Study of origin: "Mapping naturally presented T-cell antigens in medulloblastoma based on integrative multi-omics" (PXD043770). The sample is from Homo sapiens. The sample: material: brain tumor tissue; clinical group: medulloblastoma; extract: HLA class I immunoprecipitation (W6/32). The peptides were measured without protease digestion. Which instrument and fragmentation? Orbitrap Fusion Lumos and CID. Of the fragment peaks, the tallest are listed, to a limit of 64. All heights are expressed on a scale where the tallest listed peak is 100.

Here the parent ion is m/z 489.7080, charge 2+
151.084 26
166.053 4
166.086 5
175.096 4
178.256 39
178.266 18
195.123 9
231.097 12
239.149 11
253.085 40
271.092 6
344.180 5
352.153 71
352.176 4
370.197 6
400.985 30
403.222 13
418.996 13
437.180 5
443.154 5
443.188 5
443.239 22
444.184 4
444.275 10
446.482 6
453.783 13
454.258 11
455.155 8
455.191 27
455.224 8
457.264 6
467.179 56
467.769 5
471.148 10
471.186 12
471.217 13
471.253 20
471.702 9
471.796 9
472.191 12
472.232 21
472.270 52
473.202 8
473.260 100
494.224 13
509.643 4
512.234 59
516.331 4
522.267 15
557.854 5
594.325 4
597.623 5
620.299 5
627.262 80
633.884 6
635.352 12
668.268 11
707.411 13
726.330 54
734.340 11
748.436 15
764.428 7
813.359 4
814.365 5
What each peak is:
166.05 y1
253.09 y2
352.15 y3
467.18 y4
494.22 b5-H2O
512.23 b5
627.26 b6
726.33 b7
734.34 y7
813.36 b8
814.37 b8 iso1
Top candidate: DEGPLDVSM[Oxidation] (prob. 0.95)
Modifications: oxidation on M9; Formula: C39H63N9O18S; Precursor error: +0.3 ppm; Bonds covered: 5 of 8; Protein match: Coiled-coil domain-containing protein 92 (CCDC92, Q53HC0); Order not shown by the fragments: D1-E2, G3-L5